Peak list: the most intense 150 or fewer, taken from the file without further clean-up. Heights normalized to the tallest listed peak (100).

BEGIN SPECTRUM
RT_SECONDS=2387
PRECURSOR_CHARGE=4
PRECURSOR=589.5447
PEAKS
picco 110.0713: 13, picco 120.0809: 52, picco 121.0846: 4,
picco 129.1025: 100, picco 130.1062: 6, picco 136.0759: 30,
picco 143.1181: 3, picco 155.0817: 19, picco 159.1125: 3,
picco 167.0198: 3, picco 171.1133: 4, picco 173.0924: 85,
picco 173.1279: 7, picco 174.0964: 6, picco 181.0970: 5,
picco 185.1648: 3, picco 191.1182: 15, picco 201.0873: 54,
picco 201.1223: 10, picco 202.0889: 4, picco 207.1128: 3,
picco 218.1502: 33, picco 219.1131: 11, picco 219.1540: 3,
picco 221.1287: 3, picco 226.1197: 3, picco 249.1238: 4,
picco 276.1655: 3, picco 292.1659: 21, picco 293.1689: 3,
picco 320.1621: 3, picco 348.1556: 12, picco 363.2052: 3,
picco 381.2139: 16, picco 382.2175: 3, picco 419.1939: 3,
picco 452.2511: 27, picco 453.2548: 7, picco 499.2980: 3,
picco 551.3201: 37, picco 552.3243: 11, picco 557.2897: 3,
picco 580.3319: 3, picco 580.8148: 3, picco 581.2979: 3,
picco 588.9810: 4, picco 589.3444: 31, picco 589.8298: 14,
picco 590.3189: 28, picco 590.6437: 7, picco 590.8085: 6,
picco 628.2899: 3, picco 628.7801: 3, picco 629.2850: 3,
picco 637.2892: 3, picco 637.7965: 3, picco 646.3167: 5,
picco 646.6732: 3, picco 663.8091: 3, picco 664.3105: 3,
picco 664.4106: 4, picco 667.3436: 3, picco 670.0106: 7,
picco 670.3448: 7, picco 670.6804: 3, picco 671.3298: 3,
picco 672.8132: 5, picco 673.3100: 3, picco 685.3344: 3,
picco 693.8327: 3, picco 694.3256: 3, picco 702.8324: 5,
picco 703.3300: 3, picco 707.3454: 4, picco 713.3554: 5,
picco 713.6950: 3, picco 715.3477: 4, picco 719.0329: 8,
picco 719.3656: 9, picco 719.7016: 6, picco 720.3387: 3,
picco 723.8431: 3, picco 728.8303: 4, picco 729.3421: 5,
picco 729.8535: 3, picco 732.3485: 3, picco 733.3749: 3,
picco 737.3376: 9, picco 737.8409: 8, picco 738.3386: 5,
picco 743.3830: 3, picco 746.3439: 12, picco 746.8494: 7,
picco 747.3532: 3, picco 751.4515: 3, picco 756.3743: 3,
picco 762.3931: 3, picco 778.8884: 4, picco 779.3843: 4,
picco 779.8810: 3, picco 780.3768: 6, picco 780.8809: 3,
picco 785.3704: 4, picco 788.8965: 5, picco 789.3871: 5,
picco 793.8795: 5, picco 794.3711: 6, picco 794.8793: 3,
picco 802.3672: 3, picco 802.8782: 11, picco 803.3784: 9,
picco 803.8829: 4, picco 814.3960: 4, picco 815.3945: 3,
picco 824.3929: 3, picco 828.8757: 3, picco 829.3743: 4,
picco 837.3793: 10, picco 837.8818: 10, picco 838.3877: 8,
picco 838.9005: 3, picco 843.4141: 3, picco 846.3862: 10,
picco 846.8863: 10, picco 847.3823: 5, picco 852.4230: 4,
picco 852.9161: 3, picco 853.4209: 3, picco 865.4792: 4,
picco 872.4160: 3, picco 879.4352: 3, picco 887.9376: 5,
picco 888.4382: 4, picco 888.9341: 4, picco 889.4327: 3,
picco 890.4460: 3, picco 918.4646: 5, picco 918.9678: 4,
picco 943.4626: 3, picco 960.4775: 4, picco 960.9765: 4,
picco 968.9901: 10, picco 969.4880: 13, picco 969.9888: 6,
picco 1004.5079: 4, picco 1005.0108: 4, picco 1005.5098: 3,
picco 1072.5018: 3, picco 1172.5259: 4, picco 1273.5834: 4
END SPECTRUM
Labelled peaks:
218.15	y_2
381.21	y_3
452.25	y_4
551.32	y_5
276.17	y_5^2
664.41	y_6
865.48	y_8
918.46	y_17^2
968.99	y_18^2
1004.51	y_19^2
670.01	y_19^3
719.03	y_20^3
201.09	b_2
348.16	b_3
419.19	b_4
802.88	b_15^2
846.39	b_16^2
201.12	y_2-NH3
363.21	y_3-H2O
960.48	y_18-NH3^2
1273.58	b_12-NH3
637.29	b_12-NH3^2
672.81	b_13-NH3^2
737.34	b_14-NH3^2
837.38	b_16-H2O^2
943.46	b_18-H2O^2
173.09	a_2
320.16	a_3
143.12	internal VA-CO
171.11	internal VA
191.12	internal FA-CO
219.11	internal FA
292.17	internal YK
120.08	immonium F
136.08	immonium Y
121.08	immonium F M+1
174.10	a_2 M+1
202.09	b_2 M+1
219.15	y_2 M+1
293.17	internal YK M+1
382.22	y_3 M+1
453.25	y_4 M+1
552.32	y_5 M+1
637.80	b_12-NH3^2 M+1
670.34	y_19^3 M+1
670.68	y_19^3 M+2
673.31	b_13-NH3^2 M+1
719.37	y_20^3 M+1
719.70	y_20^3 M+2
737.84	b_14-NH3^2 M+1
738.34	b_14-NH3^2 M+2
803.38	b_15^2 M+1
803.88	b_15^2 M+2
837.88	b_16-H2O^2 M+1
838.39	b_16-H2O^2 M+2
846.89	b_16^2 M+1
847.38	b_16^2 M+2
918.97	y_17^2 M+1
960.98	y_18-NH3^2 M+1
969.49	y_18^2 M+1
969.99	y_18^2 M+2
1005.01	y_19^2 M+1
1005.51	y_19^2 M+2
Matches:
1. AEFATGNDRKEAAENSLVAYKA: 99%
Error: -0.2 ppm
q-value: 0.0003
Precursor neutral mass: 2354.150 Da

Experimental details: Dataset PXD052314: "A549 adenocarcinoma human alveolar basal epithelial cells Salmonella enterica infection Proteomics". Organisms in this study: Escherichia coli and Homo sapiens. Sample conditions: strain: A549; material: cells. The peptides were not produced by a protease digestion step. How were the spectra acquired? On Orbitrap Exploris 480, using HCD.